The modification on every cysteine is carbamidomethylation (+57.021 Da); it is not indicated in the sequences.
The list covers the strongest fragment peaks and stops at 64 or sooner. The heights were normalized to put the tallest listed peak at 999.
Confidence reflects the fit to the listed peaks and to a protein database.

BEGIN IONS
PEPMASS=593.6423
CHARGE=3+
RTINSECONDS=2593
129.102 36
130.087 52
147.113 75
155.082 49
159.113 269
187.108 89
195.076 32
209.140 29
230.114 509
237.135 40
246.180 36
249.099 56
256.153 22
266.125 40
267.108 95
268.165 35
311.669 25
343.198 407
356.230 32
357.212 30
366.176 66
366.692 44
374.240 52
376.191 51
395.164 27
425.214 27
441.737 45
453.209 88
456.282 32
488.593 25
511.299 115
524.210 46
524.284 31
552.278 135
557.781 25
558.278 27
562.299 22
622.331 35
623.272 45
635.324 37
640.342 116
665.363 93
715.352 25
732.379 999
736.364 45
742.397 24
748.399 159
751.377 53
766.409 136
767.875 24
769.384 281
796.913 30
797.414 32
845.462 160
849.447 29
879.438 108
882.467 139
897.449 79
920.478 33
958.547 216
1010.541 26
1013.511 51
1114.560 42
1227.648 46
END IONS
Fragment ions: {"y1 +K": 147.11, "y2 +V": 246.18, "y3 +Q": 374.24, "y4 +H": 511.30, "y4^2": 256.15, "y5 +E": 640.34, "y6 +E": 769.38, "y7 +I": 882.47, "y7^2": 441.74, "y8 +M": 1013.51, "y9 +T": 1114.56, "y9^2": 557.78, "y10 +L": 1227.65, "y12^3 +HV": 488.59, "y13^2 +E": 796.91, "b2 +SV": 187.11, "b4 +EH": 453.21, "b5 +V": 552.28, "b6 +L": 665.36, "b7 +T": 766.41, "b8 +M": 897.45, "b9 +I": 1010.54, "y1-H2O": 129.10, "y1-NH3": 130.09, "y3-H2O": 356.23, "y3-NH3": 357.21, "y5-H2O": 622.33, "y5-H2O^2": 311.67, "y6-H2O": 751.38, "y6-H2O^2": 376.19, "b7-H2O": 748.40, "b8-H2O": 879.44, "a2": 159.11, "a4": 425.21, "a5": 524.28, "HV-CO internal": 209.14, "HV internal": 237.14, "EH-H2O internal": 249.10, "HQ internal": 266.13, "EH internal": 267.11, "VEH internal": 366.18, "EHQ internal": 395.16, "EEHQ internal": 524.21, "y9^2 M+1": 558.28, "y13^2 M+1": 797.41}
Putative peptide: SVEHVLTMIEEHQVK [99%]
PTMs: none
Theoretical neutral mass: 1777.9033 Da
Error: +1.0 ppm
Share of listed intensity explained: 53%
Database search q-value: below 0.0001
From protein: Glutamine synthetase (GPY51_07720, A0A6L9JLZ0)
Organism: Photorhabdus laumondii
Observed mass: 1777.905 Da
Looks chimeric with: TQLLPGFANAR, charge 2, m/z 594.33; its peaks: b2 230.11, b3 343.20, b4 456.28, y6 635.32, y7 732.38, y8 845.46, y9 958.55

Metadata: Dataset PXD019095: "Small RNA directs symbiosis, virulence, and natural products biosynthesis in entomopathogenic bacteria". Sample: Photorhabdus laumondii. Enzyme: trypsin. Note that the instrument was Q Exactive.